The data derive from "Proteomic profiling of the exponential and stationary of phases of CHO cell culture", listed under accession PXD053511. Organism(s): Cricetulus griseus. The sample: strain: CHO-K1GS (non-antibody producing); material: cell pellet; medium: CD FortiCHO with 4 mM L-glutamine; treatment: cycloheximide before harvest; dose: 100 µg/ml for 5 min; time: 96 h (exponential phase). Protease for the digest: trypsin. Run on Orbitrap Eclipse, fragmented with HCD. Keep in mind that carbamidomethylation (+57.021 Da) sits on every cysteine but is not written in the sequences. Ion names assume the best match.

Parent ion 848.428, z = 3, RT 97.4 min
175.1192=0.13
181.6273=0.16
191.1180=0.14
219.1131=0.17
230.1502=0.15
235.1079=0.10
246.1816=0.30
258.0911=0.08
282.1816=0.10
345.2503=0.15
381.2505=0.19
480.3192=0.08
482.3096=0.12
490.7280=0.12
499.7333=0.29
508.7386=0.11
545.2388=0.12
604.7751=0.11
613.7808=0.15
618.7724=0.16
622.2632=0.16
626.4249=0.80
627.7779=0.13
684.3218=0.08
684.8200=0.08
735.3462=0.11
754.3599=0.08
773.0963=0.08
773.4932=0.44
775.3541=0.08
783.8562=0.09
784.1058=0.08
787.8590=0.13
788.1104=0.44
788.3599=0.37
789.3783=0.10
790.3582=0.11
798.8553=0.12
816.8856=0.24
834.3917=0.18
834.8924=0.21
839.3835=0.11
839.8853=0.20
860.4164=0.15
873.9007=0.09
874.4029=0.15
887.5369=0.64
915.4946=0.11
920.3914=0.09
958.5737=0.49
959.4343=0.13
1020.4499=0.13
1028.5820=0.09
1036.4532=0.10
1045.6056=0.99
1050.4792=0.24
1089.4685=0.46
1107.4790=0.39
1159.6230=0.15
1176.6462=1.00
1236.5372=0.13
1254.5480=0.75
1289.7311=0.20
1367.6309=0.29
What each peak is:
191.12 a2
219.11 b2
230.15 TK internal
235.11 SF internal
246.18 y2
282.18 PAL internal
345.25 y3
381.25 PALV internal
480.32 PALVV internal
545.24 b10-H2O++
618.77 b11-H2O++
626.42 y6
627.78 b11++
684.32 b12++
684.82 b12++ isotope
773.49 y7
789.38 b7
860.42 b8
887.54 y8
958.57 y9
959.43 b17++
1020.45 b9
1028.58 y10-NH3
1045.61 y10
1089.47 b10-H2O
1107.48 b10
1159.62 y11-NH3
1176.65 y11
1236.54 b11-H2O
1254.55 b11
1289.73 y12
1367.63 b12
Candidate peptides:
1. AFTKPEDACSFIMSANFPALVVK (confidence 99%)
Chemical formula: C116H179N27O33S2 | Monoisotopic mass: 2542.2600 Da | Explained intensity: 66% | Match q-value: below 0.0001 | Observed mass: 2542.262 Da